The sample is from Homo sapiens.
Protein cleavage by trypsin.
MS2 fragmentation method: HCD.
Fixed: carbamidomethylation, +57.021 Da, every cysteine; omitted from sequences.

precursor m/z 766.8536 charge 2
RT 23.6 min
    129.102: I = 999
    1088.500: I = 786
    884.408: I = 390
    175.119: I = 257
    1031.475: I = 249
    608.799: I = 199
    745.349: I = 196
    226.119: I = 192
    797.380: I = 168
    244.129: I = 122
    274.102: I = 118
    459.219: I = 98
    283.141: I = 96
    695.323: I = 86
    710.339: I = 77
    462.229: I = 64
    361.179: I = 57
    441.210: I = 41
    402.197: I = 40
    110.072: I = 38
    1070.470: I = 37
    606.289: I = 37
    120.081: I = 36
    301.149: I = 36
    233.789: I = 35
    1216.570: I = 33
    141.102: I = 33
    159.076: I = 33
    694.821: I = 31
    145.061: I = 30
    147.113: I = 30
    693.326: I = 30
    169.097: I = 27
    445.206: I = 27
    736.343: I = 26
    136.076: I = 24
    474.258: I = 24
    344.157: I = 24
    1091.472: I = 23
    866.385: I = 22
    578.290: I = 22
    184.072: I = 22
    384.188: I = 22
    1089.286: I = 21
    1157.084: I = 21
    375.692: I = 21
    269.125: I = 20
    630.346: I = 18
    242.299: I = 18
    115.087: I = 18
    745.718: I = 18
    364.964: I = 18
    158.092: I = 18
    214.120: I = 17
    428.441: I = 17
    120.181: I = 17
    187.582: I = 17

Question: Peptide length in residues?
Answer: Residues: 14.

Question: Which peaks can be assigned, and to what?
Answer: 1088.500 [y_10+], 884.408 [y_8+], 175.119 [y_1+], 1031.475 [y_9+], 608.799 [y_11++], 797.380 [y_7+], 244.129 [internal DK], 710.339 [y_6+], 462.229 [y_4+], 361.179 [y_3+], 120.081 [F immonium], 301.149 [internal GDK], 159.076 [internal TG], 694.821 [y_13++], 145.061 [b_1+], 693.326 [y_6-NH3+], 445.206 [b_4+], 344.157 [y_3-NH3+], 866.385 [y_8-H2O+], 184.072 [b_2-H2O+], 158.092 [y_1-NH3+]

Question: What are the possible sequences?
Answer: [Carbamyl]-TGDKGFSSTFTGER - high

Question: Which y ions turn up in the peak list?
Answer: y1, y3, y4, y6, y7, y8, y9, y10, y11 and y13.

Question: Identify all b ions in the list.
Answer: b1 and b4.

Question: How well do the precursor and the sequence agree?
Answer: Referenced to the computed m/z of 766.8524, the error is +1.5 ppm.

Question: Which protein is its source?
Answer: Corrinoid adenosyltransferase MMAB (MMAB, Q96EY8), residues 62 to 75.